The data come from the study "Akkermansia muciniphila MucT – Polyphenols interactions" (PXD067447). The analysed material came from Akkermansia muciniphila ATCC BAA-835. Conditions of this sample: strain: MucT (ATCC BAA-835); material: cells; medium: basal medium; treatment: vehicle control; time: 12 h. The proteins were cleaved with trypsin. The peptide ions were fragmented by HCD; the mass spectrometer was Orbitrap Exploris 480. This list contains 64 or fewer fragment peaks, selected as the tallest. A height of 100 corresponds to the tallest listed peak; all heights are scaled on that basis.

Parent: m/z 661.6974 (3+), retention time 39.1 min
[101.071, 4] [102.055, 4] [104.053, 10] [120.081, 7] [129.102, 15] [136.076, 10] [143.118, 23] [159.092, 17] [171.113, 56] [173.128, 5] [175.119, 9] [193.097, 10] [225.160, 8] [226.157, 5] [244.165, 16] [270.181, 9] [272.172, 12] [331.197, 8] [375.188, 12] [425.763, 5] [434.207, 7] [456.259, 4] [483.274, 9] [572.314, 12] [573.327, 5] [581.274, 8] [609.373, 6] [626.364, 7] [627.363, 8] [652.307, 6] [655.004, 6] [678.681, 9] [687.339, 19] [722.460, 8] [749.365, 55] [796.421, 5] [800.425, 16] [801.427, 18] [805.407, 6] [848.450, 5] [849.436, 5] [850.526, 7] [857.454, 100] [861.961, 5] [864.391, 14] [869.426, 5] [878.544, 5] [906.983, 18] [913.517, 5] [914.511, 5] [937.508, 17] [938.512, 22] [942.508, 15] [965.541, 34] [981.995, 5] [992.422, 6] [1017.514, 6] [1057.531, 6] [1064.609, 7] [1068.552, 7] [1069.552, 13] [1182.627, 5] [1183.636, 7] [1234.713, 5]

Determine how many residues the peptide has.
Residue count: 18.

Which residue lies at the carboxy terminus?
Lysine, symbol K.

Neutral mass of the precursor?
Taking the proton mass 1.00728 off the m/z and then multiplying by 3 gives 1982.070 Da.

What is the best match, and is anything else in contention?
VAVPLRELLQDPAFCSPK
Match probability: 0.99
Other candidates: -

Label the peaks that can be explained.
- 101.071: immonium Q
- 102.055: immonium E
- 120.081: immonium F
- 129.102: y1-H2O
- 143.118: a2
- 171.113: b2
- 226.157: y2-H2O
- 244.165: y2
- 270.181: b3
- 331.197: y3
- 375.188: y7²⁺
- 434.207: y4
- 581.274: y5
- 609.373: int PLREL
- 652.307: y6
- 722.460: int PLRELL
- 749.365: y7
- 848.450: y15-H2O²⁺
- 857.454: y15²⁺
- 864.391: y8
- 878.544: b8
- 906.983: y16²⁺
- 942.508: y17²⁺
- 1234.713: b11
Another precursor seems to contribute: RGIEIGPVDMLIDSNVPR/3 at m/z 661.03, with y1 175.119, y2 272.172, b4 456.259, y5 572.314, b6 626.364, y6 687.339, y7 800.425, b9 937.508, b10 1068.552